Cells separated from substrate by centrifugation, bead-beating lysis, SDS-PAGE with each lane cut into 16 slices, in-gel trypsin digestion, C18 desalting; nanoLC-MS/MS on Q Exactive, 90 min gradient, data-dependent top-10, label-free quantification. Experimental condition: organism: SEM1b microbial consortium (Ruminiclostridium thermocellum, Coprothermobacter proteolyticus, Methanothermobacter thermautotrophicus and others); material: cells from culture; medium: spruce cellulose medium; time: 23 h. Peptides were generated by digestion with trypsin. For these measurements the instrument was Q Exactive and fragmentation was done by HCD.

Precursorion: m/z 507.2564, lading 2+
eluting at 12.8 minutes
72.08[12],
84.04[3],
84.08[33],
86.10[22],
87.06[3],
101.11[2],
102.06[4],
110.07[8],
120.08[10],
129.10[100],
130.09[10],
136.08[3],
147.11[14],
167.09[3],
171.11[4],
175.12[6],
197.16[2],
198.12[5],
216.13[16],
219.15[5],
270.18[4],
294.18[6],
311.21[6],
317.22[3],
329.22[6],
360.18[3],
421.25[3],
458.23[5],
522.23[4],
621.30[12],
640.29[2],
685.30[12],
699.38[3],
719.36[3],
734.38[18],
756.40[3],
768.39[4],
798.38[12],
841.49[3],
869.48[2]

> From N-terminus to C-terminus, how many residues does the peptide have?
The peptide is 8 residues long.

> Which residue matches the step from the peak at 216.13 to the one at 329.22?
Delta = 113.09; match: leucine or isoleucine (L/I) (residue mass 113.08).

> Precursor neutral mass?
With 1.00728 as the proton mass, (m/z − 1.00728) × 2 = 1012.498 Da.

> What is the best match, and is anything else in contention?
SKLYEM(ox)AR - 90%

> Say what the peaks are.
84.08,K-NH3 immonium
86.10,L/I immonium
734.38,y(6)-CH4SO
216.13,b(2)
798.38,y(6)
621.30,y(5)-CH4SO
685.30,y(5)
329.22,b(3)
175.12,y(1)
311.21,b(3)-H2O
198.12,b(2)-H2O
458.23,y(4)-CH4SO
522.23,y(4)
102.06,E immonium
136.08,Y immonium
84.04,E-H2O immonium
101.11,K immonium

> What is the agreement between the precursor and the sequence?
With a calculated m/z of 507.2579, the error comes to -2.9 ppm.

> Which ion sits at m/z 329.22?
The m/z 329.22 peak is b(3), meaning the first 3 residues (SKL), charge 1+.